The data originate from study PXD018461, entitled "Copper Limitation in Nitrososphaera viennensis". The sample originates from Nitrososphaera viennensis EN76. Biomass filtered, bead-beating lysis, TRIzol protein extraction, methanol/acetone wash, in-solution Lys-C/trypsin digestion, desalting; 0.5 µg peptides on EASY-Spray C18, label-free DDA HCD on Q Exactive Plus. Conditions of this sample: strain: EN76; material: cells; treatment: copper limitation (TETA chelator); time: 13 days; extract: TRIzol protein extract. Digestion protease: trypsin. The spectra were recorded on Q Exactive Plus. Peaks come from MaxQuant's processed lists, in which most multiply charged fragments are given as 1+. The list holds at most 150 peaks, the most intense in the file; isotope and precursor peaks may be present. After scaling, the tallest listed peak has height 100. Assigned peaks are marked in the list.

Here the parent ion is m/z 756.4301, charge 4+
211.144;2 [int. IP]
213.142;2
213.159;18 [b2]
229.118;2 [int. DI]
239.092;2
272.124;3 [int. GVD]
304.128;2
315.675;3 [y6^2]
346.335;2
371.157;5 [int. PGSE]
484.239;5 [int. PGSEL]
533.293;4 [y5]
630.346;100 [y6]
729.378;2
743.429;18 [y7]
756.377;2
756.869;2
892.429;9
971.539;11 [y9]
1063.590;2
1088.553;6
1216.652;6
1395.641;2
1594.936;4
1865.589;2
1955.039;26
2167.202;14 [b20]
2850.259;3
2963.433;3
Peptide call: VIPNDRVFYPVKPIVGTGVDILPGSELK (probable)
PTMs: none
Elemental formula: C141H228N34O39
Theoretical neutral mass: 3021.6903 Da
Error: +0.3 ppm
Explained intensity: 71%
Backbone bonds with an ion: 6 of 27
Taxon: Nitrososphaera viennensis
Observed mass: 3021.691 Da
Order taken from the database: V1-I2, P3-V19, G24-K28